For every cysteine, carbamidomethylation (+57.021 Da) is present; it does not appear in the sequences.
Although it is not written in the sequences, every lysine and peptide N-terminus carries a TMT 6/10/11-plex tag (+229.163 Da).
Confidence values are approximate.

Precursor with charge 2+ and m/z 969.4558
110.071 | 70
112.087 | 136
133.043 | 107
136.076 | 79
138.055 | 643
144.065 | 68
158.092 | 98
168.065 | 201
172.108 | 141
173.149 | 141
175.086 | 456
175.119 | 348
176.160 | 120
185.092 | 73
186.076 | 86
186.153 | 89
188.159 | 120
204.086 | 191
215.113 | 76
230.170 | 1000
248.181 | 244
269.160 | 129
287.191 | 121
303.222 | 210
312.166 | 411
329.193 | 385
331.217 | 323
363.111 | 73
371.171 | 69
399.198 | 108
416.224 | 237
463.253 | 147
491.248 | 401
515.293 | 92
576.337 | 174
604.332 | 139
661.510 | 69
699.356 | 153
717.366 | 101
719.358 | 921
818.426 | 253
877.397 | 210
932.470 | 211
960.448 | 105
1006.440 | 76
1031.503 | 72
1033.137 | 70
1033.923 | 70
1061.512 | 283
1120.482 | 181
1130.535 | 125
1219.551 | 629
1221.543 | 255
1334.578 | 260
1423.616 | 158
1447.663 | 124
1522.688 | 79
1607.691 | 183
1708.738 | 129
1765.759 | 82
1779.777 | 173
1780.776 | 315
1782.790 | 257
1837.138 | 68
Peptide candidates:
- TCIDVNECW[+15.9949]VSPGR (0.90)
Modifications: oxidation on W9
Chemical formula: C78[13C]4H129N22[15N]O27S2
Mass error: -0.2 ppm
Explained intensity: 66%
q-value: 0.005
Species: Mus musculus
Observed mass: 1936.897 Da
Assigned peaks:
175.12  y1
329.19  y3
416.22  y4
515.29  y5
717.37  y6
877.40  y7
1006.44  y8
1120.48  y9
1219.55  y10
1334.58  y11
1447.66  y12
1607.69  y13
331.22  b1
491.25  b2
604.33  b3
719.36  b4
818.43  b5
932.47  b6
1061.51  b7
1221.54  b8
1423.62  b9
1522.69  b10
158.09  y1-NH3
215.11  y2-NH3
312.17  y3-NH3
399.20  y4-NH3
699.36  y6-H2O
303.22  a1
463.25  a2
576.34  a3
960.45  parent-H2O^2
185.09  internal SP
363.11  internal CW[+15.9949]
112.09  imm R-NH3
133.04  imm C(cam)
230.17  intact tag

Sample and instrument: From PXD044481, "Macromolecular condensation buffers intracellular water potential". In terms of species, the sample is from Mus musculus. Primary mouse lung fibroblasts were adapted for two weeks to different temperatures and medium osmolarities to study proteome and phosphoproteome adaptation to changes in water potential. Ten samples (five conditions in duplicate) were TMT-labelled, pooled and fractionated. Sample conditions: material: primary lung fibroblasts; tmt channels: control, hypoosmotic, hyperosmotic, low temperature, high temperature (duplicates) mixed in one run. The sample was digested using trypsin. Instrument and fragmentation method: Q Exactive, HCD.